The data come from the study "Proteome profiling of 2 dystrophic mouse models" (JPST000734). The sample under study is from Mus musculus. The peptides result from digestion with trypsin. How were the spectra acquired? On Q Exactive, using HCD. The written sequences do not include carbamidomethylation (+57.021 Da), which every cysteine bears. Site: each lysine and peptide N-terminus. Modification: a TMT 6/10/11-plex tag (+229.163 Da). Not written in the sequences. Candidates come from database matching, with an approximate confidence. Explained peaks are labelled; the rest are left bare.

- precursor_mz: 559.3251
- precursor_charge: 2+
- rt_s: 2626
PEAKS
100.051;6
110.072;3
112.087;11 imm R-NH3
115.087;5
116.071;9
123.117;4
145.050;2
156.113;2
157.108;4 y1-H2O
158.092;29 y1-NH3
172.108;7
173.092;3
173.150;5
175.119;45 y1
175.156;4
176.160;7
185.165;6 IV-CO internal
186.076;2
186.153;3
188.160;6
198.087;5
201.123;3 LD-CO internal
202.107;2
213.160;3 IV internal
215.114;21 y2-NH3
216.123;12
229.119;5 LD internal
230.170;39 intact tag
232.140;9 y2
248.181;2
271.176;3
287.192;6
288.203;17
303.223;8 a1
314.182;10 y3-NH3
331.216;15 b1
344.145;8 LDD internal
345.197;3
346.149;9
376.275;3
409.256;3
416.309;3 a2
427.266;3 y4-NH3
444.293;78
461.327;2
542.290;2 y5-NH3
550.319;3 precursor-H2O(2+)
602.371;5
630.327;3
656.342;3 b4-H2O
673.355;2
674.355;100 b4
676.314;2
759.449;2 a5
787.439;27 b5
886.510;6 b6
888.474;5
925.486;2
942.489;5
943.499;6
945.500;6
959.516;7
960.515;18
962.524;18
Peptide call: TLDDIVGR
Estimated confidence: high
PTMs: only the fixed ones
Formula: C45[13C]4H85N12[15N]O16
Monoisotopic mass: 1116.6342 Da
Share of listed intensity explained: 55%
Bond coverage: 5 of 7
Taxon: Mus musculus
Stretches of unproven order: L2-D4